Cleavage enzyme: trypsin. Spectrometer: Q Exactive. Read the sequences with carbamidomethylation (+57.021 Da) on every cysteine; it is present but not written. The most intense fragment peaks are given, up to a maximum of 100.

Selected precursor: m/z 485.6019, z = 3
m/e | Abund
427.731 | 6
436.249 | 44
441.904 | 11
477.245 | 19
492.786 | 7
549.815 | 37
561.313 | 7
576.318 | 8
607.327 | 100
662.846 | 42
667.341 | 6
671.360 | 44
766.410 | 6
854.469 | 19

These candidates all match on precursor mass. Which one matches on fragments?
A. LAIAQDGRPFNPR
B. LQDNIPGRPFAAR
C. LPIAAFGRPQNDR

Answer: B, LQDNIPGRPFAAR. Matched ions (b and y): 1 for A, 6 for B and 1 for C.

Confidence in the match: very strong, 99%
Peak annotations: 427.731 [y8-NH3++], 436.249 [y8++], 492.786 [y9++], 549.815 [y10++], 561.313 [y5+], 607.327 [y11++], 662.846 [y12-NH3++], 671.360 [y12++], 854.469 [y8-NH3+]